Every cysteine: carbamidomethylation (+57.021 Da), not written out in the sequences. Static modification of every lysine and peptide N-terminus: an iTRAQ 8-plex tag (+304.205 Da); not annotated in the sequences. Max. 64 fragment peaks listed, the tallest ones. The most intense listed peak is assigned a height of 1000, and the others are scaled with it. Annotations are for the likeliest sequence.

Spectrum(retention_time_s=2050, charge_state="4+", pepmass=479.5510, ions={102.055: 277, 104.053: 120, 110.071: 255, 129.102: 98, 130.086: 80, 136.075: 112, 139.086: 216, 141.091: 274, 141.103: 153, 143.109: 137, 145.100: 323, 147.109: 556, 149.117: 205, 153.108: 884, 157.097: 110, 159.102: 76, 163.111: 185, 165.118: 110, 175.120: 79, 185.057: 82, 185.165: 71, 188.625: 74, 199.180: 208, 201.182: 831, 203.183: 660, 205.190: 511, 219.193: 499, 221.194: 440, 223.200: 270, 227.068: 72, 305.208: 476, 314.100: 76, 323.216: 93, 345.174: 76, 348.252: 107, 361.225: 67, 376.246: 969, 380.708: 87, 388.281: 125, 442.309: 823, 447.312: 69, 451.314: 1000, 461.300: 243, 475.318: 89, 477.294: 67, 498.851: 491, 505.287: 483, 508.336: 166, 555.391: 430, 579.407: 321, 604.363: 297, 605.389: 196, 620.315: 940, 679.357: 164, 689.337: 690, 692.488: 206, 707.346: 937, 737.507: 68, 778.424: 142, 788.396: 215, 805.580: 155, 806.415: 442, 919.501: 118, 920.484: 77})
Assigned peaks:
451.314 → y(1)
442.309 → y(2)^2+
498.851 → y(3)^2+
555.391 → y(4)^2+
376.246 → b(1)
505.287 → b(2)
620.315 → b(3)
707.346 → b(4)
806.415 → b(5)
919.501 → b(6)
689.337 → b(4)-H2O
788.396 → b(5)-H2O
348.252 → a(1)
477.294 → a(2)
778.424 → a(5)
102.055 → immonium E
305.208 → tag ion
Best match: AEDSVLLKK
Match confidence: 99%
Theoretical neutral mass: 1914.1918 Da
Precursor mass error: -8.8 ppm
Matched intensity: 46%
Neutral mass: 1914.175 Da
Residues the ladder does not order: none

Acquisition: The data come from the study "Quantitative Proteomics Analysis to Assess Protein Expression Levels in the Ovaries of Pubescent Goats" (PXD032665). Source organism: Capra hircus. Sample conditions: strain: Anhui white goat; material: ovary; itraq mix: prepubertal and pubertal ovaries. Proteins were proteolysed with trypsin. What were the spectra measured on? Q Exactive HF.